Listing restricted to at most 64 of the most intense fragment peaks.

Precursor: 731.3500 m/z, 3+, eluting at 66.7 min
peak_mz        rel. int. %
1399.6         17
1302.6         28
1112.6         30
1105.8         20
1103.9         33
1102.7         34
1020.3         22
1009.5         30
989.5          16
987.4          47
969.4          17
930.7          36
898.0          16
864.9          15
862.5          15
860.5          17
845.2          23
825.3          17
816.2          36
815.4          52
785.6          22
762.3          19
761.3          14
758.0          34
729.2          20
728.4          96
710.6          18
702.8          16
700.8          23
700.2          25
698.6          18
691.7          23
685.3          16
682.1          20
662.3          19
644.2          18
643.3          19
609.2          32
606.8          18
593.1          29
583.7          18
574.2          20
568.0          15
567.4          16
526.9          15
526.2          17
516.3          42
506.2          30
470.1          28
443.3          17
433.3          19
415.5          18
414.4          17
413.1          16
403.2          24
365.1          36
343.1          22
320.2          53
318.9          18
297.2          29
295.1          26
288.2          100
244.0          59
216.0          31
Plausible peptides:
1. GGEVYSSLPSLDGDSPDLDIR - very high
Modifications: none; Monoisotopic mass: 2191.0281 Da; Error: +0.0 ppm; Explained intensity: 40%; Bond coverage: 13 of 20; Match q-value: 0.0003; Order not shown by the fragments: G1-E3, S7-L8, S10-D12, G13-D14, P16-D17
Peak labels: 216.0 [a3+], 244.0 [b3+], 288.2 [y2+], 343.1 [b4+], 403.2 [y3+], 506.2 [b5+], 516.3 [y4+], 593.1 [b6+], 662.3 [b7-H2O+], 700.2 [y13++], 728.4 [y6+], 729.2 [y6+ iso1], 815.4 [y7+], 969.4 [y9-H2O+], 987.4 [y9+], 1009.5 [b20++], 1302.6 [y12+], 1399.6 [y13+]

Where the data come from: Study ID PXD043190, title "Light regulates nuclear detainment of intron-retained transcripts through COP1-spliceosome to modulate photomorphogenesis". Organism of origin: Arabidopsis thaliana. Sample details: genotype: DCS5 overexpression (YFP tag); treatment: immunoprecipitation bait DCS5 (YFP tag). Cleavage enzyme: trypsin. Acquisition details: instrument Orbitrap Fusion, fragmentation HCD. Fragments were measured at unit resolution, so match them within 0.5 m/z.